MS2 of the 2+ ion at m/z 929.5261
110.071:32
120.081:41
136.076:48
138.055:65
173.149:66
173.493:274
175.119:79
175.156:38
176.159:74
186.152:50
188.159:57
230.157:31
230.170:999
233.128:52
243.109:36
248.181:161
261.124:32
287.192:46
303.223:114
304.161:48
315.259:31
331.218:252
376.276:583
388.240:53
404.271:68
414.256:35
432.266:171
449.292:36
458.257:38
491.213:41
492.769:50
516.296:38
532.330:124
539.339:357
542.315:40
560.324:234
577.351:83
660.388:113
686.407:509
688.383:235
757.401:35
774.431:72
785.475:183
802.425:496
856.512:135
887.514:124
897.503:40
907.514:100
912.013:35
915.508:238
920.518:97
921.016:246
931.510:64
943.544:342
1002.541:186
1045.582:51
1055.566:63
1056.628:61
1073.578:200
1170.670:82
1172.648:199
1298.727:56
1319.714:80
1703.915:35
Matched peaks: 120.081 F immonium; 136.076 Y immonium; 230.170 whole tag; 243.109 QN internal; 303.223 a1; 331.218 b1; 376.276 y1; 404.271 a2; 414.256 b2-H2O; 432.266 b2; 532.330 a3; 539.339 y2; 542.315 b3-H2O; 560.324 b3; 660.388 a4; 686.407 y3; 688.383 b4; 774.431 a5; 785.475 y4; 802.425 b5; 856.512 y5; 887.514 a6; 897.503 b6-H2O; 915.508 b6; 920.518 precursor-H2O^2; 921.016 precursor-NH3^2; 943.544 y6; 1002.541 b7; 1045.582 a8; 1055.566 b8-H2O; 1056.628 y7; 1073.578 b8; 1170.670 y8; 1172.648 b9; 1298.727 y9; 1319.714 b10
Match: (tmt)-TTQQNISAVFYK(tmt)
Chance of being right: 99%
Also possible: none
PTMs: a TMT 6/10/11-plex tag on the N-terminus and a TMT 6/10/11-plex tag on K12 | Calculated mass: 1857.0402 Da | Mass error: -1.4 ppm | Backbone bonds with an ion: 11 of 11 | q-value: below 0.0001 | Order not fixed by the main ion series: none

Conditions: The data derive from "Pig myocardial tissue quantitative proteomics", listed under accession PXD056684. Sample: Sus scrofa domesticus. The sample: strain: Large White; material: myocardial tissue. Enzymatic digestion was performed using trypsin. Acquisition details: instrument Orbitrap Fusion, fragmentation HCD.